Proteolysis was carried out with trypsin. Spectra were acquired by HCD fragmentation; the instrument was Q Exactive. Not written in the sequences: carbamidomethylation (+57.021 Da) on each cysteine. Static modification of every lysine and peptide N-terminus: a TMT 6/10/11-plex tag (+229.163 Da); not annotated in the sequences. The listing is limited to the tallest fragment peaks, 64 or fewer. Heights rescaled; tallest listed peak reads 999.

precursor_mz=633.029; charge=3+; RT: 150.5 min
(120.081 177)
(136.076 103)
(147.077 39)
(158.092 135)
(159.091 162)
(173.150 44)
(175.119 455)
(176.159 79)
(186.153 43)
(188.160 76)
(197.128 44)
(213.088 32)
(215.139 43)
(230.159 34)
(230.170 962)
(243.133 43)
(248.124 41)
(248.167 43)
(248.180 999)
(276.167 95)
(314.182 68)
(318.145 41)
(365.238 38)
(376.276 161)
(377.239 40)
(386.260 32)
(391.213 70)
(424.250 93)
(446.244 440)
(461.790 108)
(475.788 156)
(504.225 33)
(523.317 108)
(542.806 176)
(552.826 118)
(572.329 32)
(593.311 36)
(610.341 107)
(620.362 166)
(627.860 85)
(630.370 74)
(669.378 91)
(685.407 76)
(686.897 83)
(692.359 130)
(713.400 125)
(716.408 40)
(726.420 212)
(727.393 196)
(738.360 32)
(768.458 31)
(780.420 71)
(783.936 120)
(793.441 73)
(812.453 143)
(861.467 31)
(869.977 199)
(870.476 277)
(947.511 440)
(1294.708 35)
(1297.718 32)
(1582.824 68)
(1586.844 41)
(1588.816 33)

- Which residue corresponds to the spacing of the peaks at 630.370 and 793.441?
  The residue matching the gap of 163.071 is tyrosine (Y), residue mass 163.063.

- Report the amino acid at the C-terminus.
  Residue: arginine (R).

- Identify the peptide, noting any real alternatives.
  TDFKPGYWIGVR (firm)

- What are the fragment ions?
  intact tag	230.170
y1	175.119
y8	947.511
b2	446.244
y10^2	726.420
b8^2	727.393
imm F	120.081
internal DFK	620.362
imm W	159.091
b4^2	475.788
b10^2	812.453
y1-NH3	158.092
b9^2	783.936
b6^2	552.826
imm Y	136.076
y5	630.370
y6	793.441
y3-NH3	314.182
internal PGY	318.145
b3	593.311
internal PGYW	504.225

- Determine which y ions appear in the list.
  y1, y5, y6, y8 and y10.

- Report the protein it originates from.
  Tubulin-folding cofactor B (TBCB, Q99426), residues 185 to 196.

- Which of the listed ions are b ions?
  b2, b3, b4, b6, b8, b9 and b10.

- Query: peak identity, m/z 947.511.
  The peak at m/z 947.511 is assigned to y8, which represents the last 8 residues (PGYWIGVR), charge 1+.